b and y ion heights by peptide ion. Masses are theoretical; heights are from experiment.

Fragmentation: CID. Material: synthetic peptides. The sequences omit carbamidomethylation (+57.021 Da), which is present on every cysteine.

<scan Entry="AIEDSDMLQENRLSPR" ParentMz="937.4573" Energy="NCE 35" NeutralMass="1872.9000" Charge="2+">
<m_z>272.172 314.171 359.204 429.198 472.288 500.270 516.230 556.812 622.332 628.389 631.257 679.846 701.817 723.362 742.432 758.359 762.297 780.875 845.397 850.401 871.474 875.382 999.533 1003.440 1112.617 1132.483 1243.658 1246.526 1358.685 1402.627 1445.717 1515.711 1602.743 1689.786 1699.796</m_z>
<rel>1 1 3 1 4 1 1 3 100 2 2 1 1 91 10 1 3 20 2 1 4 4 1 1 1 2 1 1 1 3 1 4 5 1 1</rel>
<assignment>"y2+" "b3+" "y3+" "b4+" "y4+" "y8++" "b5+" "y9++" "y10++" "y5+" "b6+" "y11++" "b12++" "y12++" "y6+" "b13++" "b7+" "y13++" "y14++" "b15++" "y7+" "b8+" "y8+" "b9+" "y9+" "b10+" "y10+" "b11+" "y11+" "b12+" "y12+" "b13+" "b14+" "y14+" "b15+"</assignment>
</scan>

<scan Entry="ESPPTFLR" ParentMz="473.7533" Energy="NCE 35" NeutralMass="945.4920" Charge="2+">
<m_z>175.119 217.082 268.663 288.203 314.135 317.190 365.716 409.232 411.187 435.271 512.235 536.319 633.372 659.304 730.425 772.388 817.457</m_z>
<rel>7 2 1 13 1 1 100 3 9 3 1 2 5 1 6 1 1</rel>
<assignment>"y1+" "b2+" "y4++" "y2+" "b3+" "y5++" "y6++" "y7++" "b4+" "y3+" "b5+" "y4+" "y5+" "b6+" "y6+" "b7+" "y7+"</assignment>
</scan>

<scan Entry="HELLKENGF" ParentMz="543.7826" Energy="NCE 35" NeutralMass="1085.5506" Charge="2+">
<m_z>166.086 223.108 247.142 267.109 311.190 337.151 354.190 380.193 432.732 461.243 466.193 475.253 493.277 594.288 621.372 707.372 750.414 820.456 864.457 921.479 949.499</m_z>
<rel>11 6 3 55 4 3 4 20 17 90 11 2 37 22 10 29 5 100 4 15 35</rel>
<assignment>"y1+" "y2+" "b4++" "b2+" "b5++" "y3+" "y6++" "b3+" "b7++" "b8++" "y4+" "y8++" "b4+" "y5+" "b5+" "y6+" "b6+" "y7+" "b7+" "b8+" "y8+"</assignment>
</scan>

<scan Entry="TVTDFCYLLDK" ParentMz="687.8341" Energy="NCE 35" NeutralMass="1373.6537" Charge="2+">
<m_z>201.123 262.140 302.171 326.189 375.224 417.198 479.739 488.308 537.252 564.266 587.776 637.310 651.371 724.297 811.402 887.360 958.470 1000.444 1073.497 1113.529 1174.545 1228.555</m_z>
<rel>6 5 3 1 10 4 1 6 1 3 34 1 8 2 17 2 14 4 14 4 100 3</rel>
<assignment>"b2+" "y2+" "b3+" "y5++" "y3+" "b4+" "y7++" "y4+" "y8++" "b5+" "y9++" "y10++" "y5+" "b6+" "y6+" "b7+" "y7+" "b8+" "y8+" "b9+" "y9+" "b10+"</assignment>
</scan>

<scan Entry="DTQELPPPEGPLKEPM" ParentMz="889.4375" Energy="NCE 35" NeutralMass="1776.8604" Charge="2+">
<m_z>247.111 345.140 376.154 474.183 499.255 504.249 587.267 596.308 617.333 684.320 714.385 717.371 766.386 771.407 781.373 781.400 814.912 831.924 878.425 997.502 1007.468 1064.490 1094.555 1161.542 1191.608 1274.626 1304.692 1402.721 1433.734 1531.764 1628.817</m_z>
<rel>1 1 2 14 1 5 32 5 1 5 3 1 14 5 7 7 9 4 1 2 3 3 7 1 100 5 4 7 1 47 1</rel>
<assignment>"y2+" "b3+" "y3+" "b4+" "y9++" "y4+" "b5+" "y11++" "y5+" "b6+" "y6+" "y13++" "b14++" "y7+" "b7+" "y14++" "b15++" "y15++" "b8+" "y9+" "b9+" "b10+" "y10+" "b11+" "y11+" "b12+" "y12+" "b13+" "y13+" "b14+" "b15+"</assignment>
</scan>

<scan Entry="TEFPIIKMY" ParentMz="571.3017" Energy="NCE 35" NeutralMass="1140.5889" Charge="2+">
<m_z>182.081 231.098 313.122 334.196 378.166 382.722 415.245 441.217 456.257 475.219 480.765 520.778 554.301 588.303 667.385 701.387 764.438 829.482 911.506 960.522 1040.548</m_z>
<rel>7 48 9 1 42 4 1 25 63 2 9 1 10 5 3 25 100 8 54 18 1</rel>
<assignment>"y1+" "b2+" "y2+" "y5++" "b3+" "y6++" "b7++" "y3+" "y7++" "b4+" "b8++" "y8++" "y4+" "b5+" "y5+" "b6+" "y6+" "b7+" "y7+" "b8+" "y8+"</assignment>
</scan>

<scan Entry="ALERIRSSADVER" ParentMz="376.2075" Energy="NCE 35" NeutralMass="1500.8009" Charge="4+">
<m_z>152.584 175.119 185.128 202.119 235.640 247.157 259.632 276.168 292.182 304.162 305.179 307.158 314.171 328.858 338.667 344.853 367.200 370.232 382.183 396.886 400.223 403.230 439.901 443.237 457.264 460.233 470.272 477.595 492.783 518.257 550.296 583.356 589.294 594.826 599.831 659.347 664.352</m_z>
<rel>1 6 3 9 1 1 7 1 1 36 6 1 1 3 1 1 53 3 1 1 7 15 13 1 10 1 1 3 24 4 100 1 1 1 5 1 1</rel>
<assignment>"y2++" "y1+" "b2+" "y3++" "b4++" "b6+++" "y4++" "b7+++" "b5++" "y2+" "b8+++" "y8+++" "b3+" "b9+++" "y6++" "y9+++" "b10+++" "b6++" "y7++" "y10+++" "b11+++" "y3+" "y11+++" "b12+++" "b8++" "y8++" "b4+" "y12+++" "b9++" "y4+" "b10++" "b5+" "y5+" "y10++" "b11++" "y11++" "b12++"</assignment>
</scan>

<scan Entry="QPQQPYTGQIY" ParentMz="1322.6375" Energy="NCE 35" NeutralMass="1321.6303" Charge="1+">
<m_z>423.224 480.245 482.236 579.289 581.293 742.352 744.356 841.409 843.400 900.421 969.468 1028.480 1097.526 1141.564 1194.579</m_z>
<rel>1 1 3 1 4 3 1 100 5 7 13 11 18 32 5</rel>
<assignment>"y3+" "y4+" "b4+" "b5+" "y5+" "b6+" "y6+" "y7+" "b7+" "b8+" "y8+" "b9+" "y9+" "b10+" "y10+"</assignment>
</scan>

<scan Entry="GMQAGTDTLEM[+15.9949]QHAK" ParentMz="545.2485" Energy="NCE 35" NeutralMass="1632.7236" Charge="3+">
<m_z>178.108 189.069 218.150 242.137 315.655 317.128 355.209 380.176 388.165 445.186 487.242 546.234 595.280 623.790 630.303 659.309 661.261 708.798 723.338 744.316 759.345 762.309 788.858 872.429 875.393 973.477 1004.435</m_z>
<rel>1 7 1 1 1 10 1 1 13 3 3 1 5 60 1 80 3 2 100 2 1 1 1 4 1 1 1</rel>
<assignment>"y3++" "b2+" "y2+" "y4++" "y5++" "b3+" "y3+" "y6++" "b4+" "b5+" "y8++" "b6+" "y10++" "y11++" "y5+" "y12++" "b7+" "b13++" "y13++" "b14++" "y6+" "b8+" "y14++" "y7+" "b9+" "y8+" "b10+"</assignment>
</scan>

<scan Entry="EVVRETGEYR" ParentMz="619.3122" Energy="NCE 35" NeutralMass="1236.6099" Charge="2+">
<m_z>175.119 229.118 307.169 313.151 328.187 338.182 386.203 455.723 467.225 484.288 505.257 524.246 532.256 554.791 613.330 625.294 714.378 754.337 771.400 900.442 910.438 1009.506 1063.505</m_z>
<rel>2 1 1 1 1 100 1 1 2 4 2 5 1 26 3 6 2 10 7 83 1 1 7</rel>
<assignment>"y1+" "b2+" "b5++" "y5++" "b3+" "y2+" "b7++" "y7++" "y3+" "b4+" "y8++" "y4+" "b9++" "y9++" "b5+" "y5+" "b6+" "y6+" "b7+" "b8+" "y7+" "y8+" "b9+"</assignment>
</scan>

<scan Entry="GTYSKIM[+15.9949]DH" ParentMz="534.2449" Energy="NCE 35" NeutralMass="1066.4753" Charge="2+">
<m_z>156.077 159.076 269.137 271.104 322.140 330.163 373.679 399.197 409.172 418.139 455.210 456.710 505.734 537.267 650.351 659.318 746.350 797.386 909.413 912.413</m_z>
<rel>12 3 1 18 3 5 8 1 13 19 100 3 10 1 12 24 52 8 22 32</rel>
<assignment>"y1+" "b2+" "b5++" "y2+" "b3+" "y5++" "y6++" "b7++" "b4+" "y3+" "y7++" "b8++" "y8++" "b5+" "b6+" "y5+" "y6+" "b7+" "y7+" "b8+"</assignment>
</scan>

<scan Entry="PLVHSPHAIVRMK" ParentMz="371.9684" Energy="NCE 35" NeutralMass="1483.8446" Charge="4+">
<m_z>147.113 178.446 211.144 216.140 224.139 256.810 267.655 278.153 280.489 285.506 310.213 316.182 317.857 318.184 323.707 346.867 351.206 359.226 384.711 392.554 403.240 420.230 425.577 427.755 434.254 446.920 447.271 463.271 476.281 476.772 519.797 526.306 533.323 534.303 588.327 604.357 631.356 637.861 646.407 717.444 768.415 854.503 951.556 952.536</m_z>
<rel>4 1 16 1 9 3 13 1 2 7 4 2 27 27 5 19 17 21 5 21 10 100 69 16 5 39 39 41 28 28 16 1 13 7 9 1 2 1 6 4 1 1 1 1</rel>
<assignment>"y1+" "y4+++" "b2+" "y5+++" "b4++" "b7+++" "b5++" "y2+" "b8+++" "y7+++" "b3+" "b6++" "y8+++" "b9+++" "y5++" "y9+++" "b10+++" "y6++" "b7++" "y10+++" "b11+++" "b8++" "y11+++" "y7++" "y3+" "b12+++" "b4+" "y12+++" "y8++" "b9++" "y9++" "b10++" "y4+" "b5+" "y10++" "b11++" "b6+" "y11++" "y5+" "y6+" "b7+" "y7+" "y8+" "b9+"</assignment>
</scan>

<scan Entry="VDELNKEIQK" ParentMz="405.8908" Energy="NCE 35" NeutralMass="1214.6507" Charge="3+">
<m_z>138.089 147.113 215.103 259.153 275.171 323.200 344.145 350.187 380.222 388.255 414.709 436.764 457.229 471.251 501.285 517.298 535.280 558.798 571.272 645.393 699.367 759.436 828.410 872.520 941.494</m_z>
<rel>1 1 7 1 1 1 1 1 3 2 1 6 1 1 32 2 1 100 1 1 1 1 1 1 1</rel>
<assignment>"y2++" "y1+" "b2+" "y4++" "y2+" "y5++" "b3+" "b6++" "y6++" "y3+" "b7++" "y7++" "b4+" "b8++" "y8++" "y4+" "b9++" "y9++" "b5+" "y5+" "b6+" "y6+" "b7+" "y7+" "b8+"</assignment>
</scan>

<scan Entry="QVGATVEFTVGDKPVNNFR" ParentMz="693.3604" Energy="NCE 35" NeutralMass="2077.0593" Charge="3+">
<m_z>228.134 275.640 285.156 322.187 325.174 356.193 373.701 436.230 437.748 457.241 495.262 523.773 550.273 556.309 573.307 623.831 649.342 666.843 685.352 697.365 715.370 746.394 761.886 764.904 811.420 832.420 861.944 874.489 897.463 925.973 933.468 952.481 975.508 989.516 1032.536 1046.538 1089.557 1145.606 1204.584 1246.654 1332.679 1393.722 1522.765 1621.833</m_z>
<rel>2 1 1 1 1 1 4 1 14 1 2 9 3 1 5 6 4 1 3 3 1 29 50 1 45 1 87 3 6 100 1 1 3 2 1 3 1 1 1 1 1 1 1 1</rel>
<assignment>"b2+" "y4++" "b3+" "y2+" "y5++" "b4+" "y6++" "y3+" "y7++" "b5+" "y8++" "y9++" "y4+" "b6+" "y10++" "y11++" "y5+" "b13++" "b7+" "y12++" "b14++" "y6+" "y13++" "b15++" "y14++" "b8+" "y15++" "y7+" "y16++" "y17++" "b9+" "b18++" "y18++" "y8+" "b10+" "y9+" "b11+" "y10+" "b12+" "y11+" "b13+" "y12+" "y13+" "y14+"</assignment>
</scan>